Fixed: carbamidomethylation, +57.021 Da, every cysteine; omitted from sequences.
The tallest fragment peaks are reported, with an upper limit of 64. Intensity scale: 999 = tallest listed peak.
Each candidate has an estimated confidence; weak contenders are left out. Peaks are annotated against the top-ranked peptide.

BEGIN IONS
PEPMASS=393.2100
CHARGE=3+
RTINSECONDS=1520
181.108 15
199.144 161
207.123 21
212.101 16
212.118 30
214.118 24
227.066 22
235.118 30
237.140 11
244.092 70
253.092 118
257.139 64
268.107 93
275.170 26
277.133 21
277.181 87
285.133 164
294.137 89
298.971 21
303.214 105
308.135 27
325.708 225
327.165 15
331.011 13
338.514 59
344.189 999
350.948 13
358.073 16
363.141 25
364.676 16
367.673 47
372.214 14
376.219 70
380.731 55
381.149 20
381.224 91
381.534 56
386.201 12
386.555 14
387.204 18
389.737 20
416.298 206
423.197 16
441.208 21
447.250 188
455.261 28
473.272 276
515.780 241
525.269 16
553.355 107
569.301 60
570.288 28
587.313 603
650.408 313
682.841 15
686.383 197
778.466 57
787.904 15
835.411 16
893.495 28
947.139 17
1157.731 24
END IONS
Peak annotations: 303.214 [y2 +KR], 416.298 [y3 +L], 553.355 [y4 +H], 277.181 [y4++], 650.408 [y5 +P], 325.708 [y5++], 778.466 [y6 +Q], 389.737 [y6++], 893.495 [y7 +D], 447.250 [y7++], 515.780 [y8++ +H], 344.189 [y8+++], 285.133 [b2 +FH], 381.224 [y6-NH3++], 257.139 [a2], 387.204 [precursor-H2O+++], 381.149 [HDQ internal]
Rank 1: FHDQPHLKR
Confidence: 0.99
Chemical formula: C53H80N18O13; Mass error: -6.0 ppm; Stretches of unproven order: K8-R9

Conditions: Organism of origin: Homo sapiens. Sample details: material: cerebrospinal fluid microvesicles. The method of fragmentation was HCD.